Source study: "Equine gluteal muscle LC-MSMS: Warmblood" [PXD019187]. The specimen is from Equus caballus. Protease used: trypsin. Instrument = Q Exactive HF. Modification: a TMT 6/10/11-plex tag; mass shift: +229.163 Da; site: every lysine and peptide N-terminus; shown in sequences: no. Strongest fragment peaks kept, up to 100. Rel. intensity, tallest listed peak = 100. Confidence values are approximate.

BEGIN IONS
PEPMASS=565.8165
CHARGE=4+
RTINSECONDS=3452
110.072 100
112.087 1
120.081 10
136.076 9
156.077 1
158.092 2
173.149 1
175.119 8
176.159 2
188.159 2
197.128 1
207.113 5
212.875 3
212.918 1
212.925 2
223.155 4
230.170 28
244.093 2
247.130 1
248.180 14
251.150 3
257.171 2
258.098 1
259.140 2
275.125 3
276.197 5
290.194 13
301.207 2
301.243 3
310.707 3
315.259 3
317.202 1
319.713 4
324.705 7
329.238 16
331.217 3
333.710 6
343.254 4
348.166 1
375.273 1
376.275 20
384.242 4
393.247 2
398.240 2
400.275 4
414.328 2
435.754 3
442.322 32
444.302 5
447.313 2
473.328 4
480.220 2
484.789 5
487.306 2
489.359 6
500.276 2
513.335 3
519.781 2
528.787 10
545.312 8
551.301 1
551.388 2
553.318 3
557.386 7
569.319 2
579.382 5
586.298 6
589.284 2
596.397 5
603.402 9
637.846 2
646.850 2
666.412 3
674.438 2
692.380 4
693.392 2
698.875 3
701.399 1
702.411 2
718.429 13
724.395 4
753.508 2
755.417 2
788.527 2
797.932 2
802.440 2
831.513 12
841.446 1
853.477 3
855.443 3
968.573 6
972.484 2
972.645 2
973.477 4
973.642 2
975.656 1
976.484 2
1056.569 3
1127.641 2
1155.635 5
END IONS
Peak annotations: 376.275 (y1 +K); 489.359 (y2 +L); 603.402 (y3 +N); 718.429 (y4 +D); 831.513 (y5 +L); 968.573 (y6 +H); 484.789 (y6^2+); 553.318 (y7^2+ +H); 724.395 (y11^2+); 797.932 (y12^2+ +F); 841.446 (y13^2+ +S); 329.238 (b1 +V); 442.322 (b2 +L); 579.382 (b3 +H); 290.194 (b3^2+); 666.412 (b4 +S); 333.710 (b4^2+); 435.754 (b6^2+ +FG); 500.276 (b7^2+ +E); 1056.569 (b8 +G); 528.787 (b8^2+); 1155.635 (b9 +V); 646.850 (b10^2+ +H); 701.399 (y4-NH3); 324.705 (b4-H2O^2+); 398.240 (b5-H2O^2+); 519.781 (b8-H2O^2+); 569.319 (b9-H2O^2+); 637.846 (b10-H2O^2+); 301.243 (a1); 414.328 (a2); 551.388 (a3); 1127.641 (a9); 223.155 (int LH-CO); 244.093 (int GEG); 247.130 (int HH-CO); 251.150 (int LH); 275.125 (int HH); 480.220 (int HLDN); 110.072 (immonium H); 120.081 (immonium F); 230.170 (whole tag)
Proposed peptides: {"VLHSFGEGVHHLDNLK": "very strong, 99%"}
PTMs: only the fixed ones | Monoisotopic mass: 2259.2530 Da | Share of listed intensity explained: 67% | Cleavages seen: 15 of 15 | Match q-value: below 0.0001 | Measured neutral mass: 2259.237 Da
Another precursor seems to contribute: SLDFYTR (2+, m/z 565.80): 175.119 (y1); 545.312 (b3); 586.298 (y4); 692.380 (b4); 855.443 (b5)